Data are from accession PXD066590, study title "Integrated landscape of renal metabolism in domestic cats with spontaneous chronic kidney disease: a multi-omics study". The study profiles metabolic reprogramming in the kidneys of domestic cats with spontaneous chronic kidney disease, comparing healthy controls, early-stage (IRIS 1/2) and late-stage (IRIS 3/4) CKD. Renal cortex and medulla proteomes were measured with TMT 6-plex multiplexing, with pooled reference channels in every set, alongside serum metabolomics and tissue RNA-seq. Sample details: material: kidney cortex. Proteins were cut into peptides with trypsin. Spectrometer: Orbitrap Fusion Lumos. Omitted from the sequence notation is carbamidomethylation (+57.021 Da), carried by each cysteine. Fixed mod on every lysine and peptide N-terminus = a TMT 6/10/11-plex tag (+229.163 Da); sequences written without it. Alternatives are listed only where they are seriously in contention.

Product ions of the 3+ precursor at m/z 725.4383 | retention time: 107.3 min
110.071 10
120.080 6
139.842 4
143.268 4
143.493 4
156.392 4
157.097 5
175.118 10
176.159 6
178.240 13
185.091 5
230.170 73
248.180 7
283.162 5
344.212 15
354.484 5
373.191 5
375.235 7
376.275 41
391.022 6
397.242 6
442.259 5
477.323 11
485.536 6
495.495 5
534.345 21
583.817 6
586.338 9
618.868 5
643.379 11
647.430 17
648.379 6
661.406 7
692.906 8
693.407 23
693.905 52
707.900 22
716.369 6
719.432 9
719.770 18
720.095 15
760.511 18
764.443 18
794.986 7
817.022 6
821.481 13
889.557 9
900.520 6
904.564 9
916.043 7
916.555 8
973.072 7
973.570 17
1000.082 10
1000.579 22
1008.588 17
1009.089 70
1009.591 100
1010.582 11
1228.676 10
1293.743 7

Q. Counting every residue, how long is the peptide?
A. Residues: 13.

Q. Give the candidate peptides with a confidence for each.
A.
1. NLEVNKEELLGTK - confident

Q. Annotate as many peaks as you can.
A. 230.170 intact tag, 344.212 b1, 376.275 y1, 477.323 y2, 534.345 y3, 586.338 b3, 643.379 b7 2+, 647.430 y4, 707.900 b8 2+, 719.432 parent-H2O 3+, 719.770 parent-H2O 3+ M+1, 760.511 y5, 764.443 b9 2+, 794.986 y10 2+, 889.557 y6, 916.043 y12 2+, 1000.579 y7-H2O

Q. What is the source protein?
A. Small ribosomal subunit protein mS35 mitochondrial conserved domain-containing protein (MRPS35, A0ABI7XJM2), residues 277 to 289.

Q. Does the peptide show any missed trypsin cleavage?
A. 1 missed: after K6.

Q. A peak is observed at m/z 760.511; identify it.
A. m/z 760.511 is identified as y5, representing the last 5 residues (LLGTK), charge 1+.